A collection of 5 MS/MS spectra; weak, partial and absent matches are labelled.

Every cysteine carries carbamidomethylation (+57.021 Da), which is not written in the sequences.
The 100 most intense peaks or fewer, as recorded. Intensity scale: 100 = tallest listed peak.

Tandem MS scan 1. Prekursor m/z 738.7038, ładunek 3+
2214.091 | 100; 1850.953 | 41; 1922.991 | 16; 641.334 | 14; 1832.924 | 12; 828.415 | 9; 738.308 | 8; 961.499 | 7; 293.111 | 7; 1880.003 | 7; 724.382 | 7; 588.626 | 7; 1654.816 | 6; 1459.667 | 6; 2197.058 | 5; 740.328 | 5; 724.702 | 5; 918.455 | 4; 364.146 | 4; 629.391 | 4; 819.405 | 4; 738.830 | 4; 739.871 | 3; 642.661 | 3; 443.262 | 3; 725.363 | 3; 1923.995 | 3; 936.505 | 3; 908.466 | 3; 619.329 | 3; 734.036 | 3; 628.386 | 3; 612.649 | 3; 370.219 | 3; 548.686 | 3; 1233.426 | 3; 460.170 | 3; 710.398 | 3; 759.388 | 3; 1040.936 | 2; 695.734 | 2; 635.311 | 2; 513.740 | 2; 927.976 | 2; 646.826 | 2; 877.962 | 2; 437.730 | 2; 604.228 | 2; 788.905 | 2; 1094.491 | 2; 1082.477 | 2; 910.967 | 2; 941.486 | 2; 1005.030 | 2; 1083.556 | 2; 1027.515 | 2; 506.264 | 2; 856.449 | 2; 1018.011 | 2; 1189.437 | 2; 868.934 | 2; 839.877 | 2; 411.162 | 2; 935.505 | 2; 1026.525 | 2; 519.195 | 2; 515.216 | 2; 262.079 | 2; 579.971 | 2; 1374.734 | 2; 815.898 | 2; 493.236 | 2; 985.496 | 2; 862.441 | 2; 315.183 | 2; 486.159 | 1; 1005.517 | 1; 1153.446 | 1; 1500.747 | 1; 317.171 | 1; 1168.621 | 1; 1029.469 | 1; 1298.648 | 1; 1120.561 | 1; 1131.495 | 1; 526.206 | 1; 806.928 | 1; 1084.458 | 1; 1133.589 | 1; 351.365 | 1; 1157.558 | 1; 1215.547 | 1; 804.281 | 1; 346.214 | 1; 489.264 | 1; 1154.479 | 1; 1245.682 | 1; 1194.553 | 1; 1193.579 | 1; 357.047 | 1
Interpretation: YEAPVHTEIKECEGKPK(carb)R [20%]; YEAPVHTEIK(carb)ECEGKPKR [15%]
Measured neutral mass: 2213.090 Da
Labelled peaks (top candidate):
mz,ion
293.111,b2
346.214,y2
364.146,b3
370.219,y6-H2O++
443.262,y3
628.386,y5
641.334,y16+++
759.388,y12++
819.405,y13-NH3++
868.934,y14-NH3++
961.499,y16++
1029.469,y8-NH3
1157.558,y9-NH3
1168.621,b10
1500.747,y12-NH3
1654.816,y13
1832.924,y15-H2O
1850.953,y15
2214.091,precursor

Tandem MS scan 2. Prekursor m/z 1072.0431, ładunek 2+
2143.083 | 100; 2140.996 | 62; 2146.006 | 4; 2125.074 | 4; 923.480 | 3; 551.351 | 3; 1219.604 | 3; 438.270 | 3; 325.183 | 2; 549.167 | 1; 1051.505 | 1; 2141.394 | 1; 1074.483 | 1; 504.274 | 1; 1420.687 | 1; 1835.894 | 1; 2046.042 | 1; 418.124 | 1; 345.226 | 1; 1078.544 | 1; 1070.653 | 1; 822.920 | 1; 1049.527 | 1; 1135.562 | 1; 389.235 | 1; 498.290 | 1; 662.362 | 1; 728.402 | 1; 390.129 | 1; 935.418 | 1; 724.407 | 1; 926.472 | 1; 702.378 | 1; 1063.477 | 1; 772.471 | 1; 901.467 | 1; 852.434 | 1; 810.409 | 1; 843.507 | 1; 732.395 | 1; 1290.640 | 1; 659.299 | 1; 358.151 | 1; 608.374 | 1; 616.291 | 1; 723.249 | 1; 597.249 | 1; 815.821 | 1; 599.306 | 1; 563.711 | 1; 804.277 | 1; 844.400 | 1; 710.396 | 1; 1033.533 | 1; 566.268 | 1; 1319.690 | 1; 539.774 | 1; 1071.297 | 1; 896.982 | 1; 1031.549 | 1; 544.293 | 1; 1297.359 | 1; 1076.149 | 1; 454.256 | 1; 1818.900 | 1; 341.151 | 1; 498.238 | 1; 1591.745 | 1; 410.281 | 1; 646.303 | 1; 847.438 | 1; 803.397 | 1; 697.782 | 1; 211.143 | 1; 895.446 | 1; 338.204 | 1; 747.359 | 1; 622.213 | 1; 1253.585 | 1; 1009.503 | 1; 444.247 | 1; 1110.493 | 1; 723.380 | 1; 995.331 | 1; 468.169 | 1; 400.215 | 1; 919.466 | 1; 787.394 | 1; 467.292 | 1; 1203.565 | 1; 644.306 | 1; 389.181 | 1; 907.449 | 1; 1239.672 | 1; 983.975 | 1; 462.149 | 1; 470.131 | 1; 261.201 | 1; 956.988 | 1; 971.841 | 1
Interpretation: PGGLLLGDEAPNFEANTTIGR isolated at M+1 [60%]
Measured neutral mass: 2142.072 Da (M+1 peak)
Labelled peaks:
mz,ion
325.183,b4
345.226,y3
438.270,b5
551.351,b6
608.374,b7
732.395,y7
852.434,b9
923.480,b10
956.988,y18-H2O++
1219.604,y11
1290.640,y12
1591.745,y15

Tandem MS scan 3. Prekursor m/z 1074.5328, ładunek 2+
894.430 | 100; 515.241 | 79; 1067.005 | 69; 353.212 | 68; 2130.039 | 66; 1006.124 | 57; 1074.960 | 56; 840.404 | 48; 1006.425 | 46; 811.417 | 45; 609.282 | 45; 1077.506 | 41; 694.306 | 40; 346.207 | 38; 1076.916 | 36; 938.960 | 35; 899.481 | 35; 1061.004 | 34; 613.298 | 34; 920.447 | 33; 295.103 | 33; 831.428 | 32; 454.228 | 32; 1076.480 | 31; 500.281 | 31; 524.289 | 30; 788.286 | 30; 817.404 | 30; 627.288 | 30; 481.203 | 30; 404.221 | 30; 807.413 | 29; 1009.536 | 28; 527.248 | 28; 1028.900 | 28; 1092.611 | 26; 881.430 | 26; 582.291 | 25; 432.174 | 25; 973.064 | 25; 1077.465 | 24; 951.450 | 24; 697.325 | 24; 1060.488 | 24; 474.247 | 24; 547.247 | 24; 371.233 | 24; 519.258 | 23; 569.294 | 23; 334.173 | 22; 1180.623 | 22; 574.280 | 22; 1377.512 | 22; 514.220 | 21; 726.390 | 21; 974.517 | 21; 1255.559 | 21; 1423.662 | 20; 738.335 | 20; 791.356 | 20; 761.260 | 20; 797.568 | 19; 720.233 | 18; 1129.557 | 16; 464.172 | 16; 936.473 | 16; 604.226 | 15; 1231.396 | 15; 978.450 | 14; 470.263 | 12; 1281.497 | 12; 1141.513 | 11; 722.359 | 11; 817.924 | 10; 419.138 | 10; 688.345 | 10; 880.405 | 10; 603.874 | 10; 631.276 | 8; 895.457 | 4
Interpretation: LGTDQPLDQ(deam)ATISLQM(ox)GTNK [85%]
Intensity explained: 16%; Backbone bonds with an ion: 7 of 19; From protein: Calponin-1 (Cnn1, Q08091); Protein's organism: Mus musculus; Measured neutral mass: 2147.051 Da
Labelled peaks:
mz,ion
515.241,b5
694.306,y6
817.404,y15++
840.404,b8
881.430,y16++
894.430,y8
1141.513,b11
1423.662,y13

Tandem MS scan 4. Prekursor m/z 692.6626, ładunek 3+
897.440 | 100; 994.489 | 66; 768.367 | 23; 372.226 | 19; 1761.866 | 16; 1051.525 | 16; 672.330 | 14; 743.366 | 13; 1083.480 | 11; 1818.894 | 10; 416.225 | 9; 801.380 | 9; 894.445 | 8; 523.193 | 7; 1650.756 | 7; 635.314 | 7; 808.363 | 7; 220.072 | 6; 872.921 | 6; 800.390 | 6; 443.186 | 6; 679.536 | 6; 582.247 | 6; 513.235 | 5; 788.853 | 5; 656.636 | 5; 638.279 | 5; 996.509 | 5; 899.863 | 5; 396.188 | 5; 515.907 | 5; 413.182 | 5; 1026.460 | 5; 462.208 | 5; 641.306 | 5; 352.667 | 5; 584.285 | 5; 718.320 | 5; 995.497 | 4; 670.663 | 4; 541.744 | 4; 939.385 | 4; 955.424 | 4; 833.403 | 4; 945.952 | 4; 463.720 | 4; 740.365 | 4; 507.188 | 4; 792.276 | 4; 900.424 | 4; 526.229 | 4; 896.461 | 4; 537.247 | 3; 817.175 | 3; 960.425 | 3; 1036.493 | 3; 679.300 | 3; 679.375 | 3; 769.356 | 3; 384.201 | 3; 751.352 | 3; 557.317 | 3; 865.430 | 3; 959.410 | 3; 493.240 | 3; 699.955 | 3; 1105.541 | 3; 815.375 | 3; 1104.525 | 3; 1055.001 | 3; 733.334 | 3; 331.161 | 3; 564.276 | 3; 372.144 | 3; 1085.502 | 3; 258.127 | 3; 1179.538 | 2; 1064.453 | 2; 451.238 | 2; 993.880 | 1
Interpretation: GEAGPP(ox)GPAGFAGPPGADGQPGAK [70%]
Measured neutral mass: 2074.966 Da
Labelled peaks:
mz,ion
372.226,y4
396.188,int(P(ox)GPAG)
493.240,int(PP(ox)GPAG)
582.247,b7
635.314,y14++
672.330,y7
679.300,b8
743.366,y8
800.390,y9
872.921,y20-NH3++
897.440,y10
994.489,y11
995.497,y11 isotope
996.509,y11 2nd isotope
1051.525,y12
1104.525,y13-H2O
1105.541,y13-NH3
1179.538,b14
1761.866,y20
1818.894,y21

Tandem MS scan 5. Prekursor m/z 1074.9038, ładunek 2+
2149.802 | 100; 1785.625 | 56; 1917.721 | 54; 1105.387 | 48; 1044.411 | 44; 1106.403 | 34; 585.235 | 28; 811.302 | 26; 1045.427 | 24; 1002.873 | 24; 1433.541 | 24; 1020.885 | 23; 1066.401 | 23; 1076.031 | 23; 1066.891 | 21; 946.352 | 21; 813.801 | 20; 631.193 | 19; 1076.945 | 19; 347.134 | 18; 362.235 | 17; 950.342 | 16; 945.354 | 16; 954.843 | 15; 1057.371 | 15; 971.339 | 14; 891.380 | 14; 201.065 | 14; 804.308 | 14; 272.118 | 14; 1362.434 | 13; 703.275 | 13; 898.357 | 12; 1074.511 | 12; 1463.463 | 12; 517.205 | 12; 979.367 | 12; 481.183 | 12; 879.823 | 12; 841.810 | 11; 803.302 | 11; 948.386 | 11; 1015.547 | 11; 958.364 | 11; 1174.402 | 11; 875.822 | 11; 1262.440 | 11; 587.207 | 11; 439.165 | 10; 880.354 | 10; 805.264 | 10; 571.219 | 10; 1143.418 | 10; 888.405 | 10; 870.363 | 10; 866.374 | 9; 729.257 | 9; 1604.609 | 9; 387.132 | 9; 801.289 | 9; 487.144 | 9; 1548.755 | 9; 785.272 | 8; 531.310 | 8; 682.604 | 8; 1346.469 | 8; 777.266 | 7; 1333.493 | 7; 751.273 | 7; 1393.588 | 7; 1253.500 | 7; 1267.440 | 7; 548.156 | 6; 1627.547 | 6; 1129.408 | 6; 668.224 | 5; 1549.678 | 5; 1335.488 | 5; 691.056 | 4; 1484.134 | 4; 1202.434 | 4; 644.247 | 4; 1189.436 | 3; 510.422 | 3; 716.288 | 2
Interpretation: GKDPCEEECPGSSMGYMSQ [99%]
Intensity explained: 23%; Backbone bonds with an ion: 9 of 18; Measured neutral mass: 2147.793 Da
Labelled peaks:
mz,ion
347.134,y3-H2O
387.132,int(PCE)
439.165,int(SMGY)
517.205,int(PGSSMG)
585.235,y5
716.288,y6
803.302,y7
811.302,b15++
945.354,b8
958.364,b17++
1044.411,y10
1066.401,precursor-NH3++
1105.387,b9
1202.434,b10
1333.493,y12
1433.541,b13

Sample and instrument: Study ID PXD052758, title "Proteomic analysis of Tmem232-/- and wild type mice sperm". Sampled organism(s): Mus musculus. Protein cleavage by trypsin. The data come from timsTOF Pro. Fragments with a clear isotope pattern were recalculated as singly charged ions.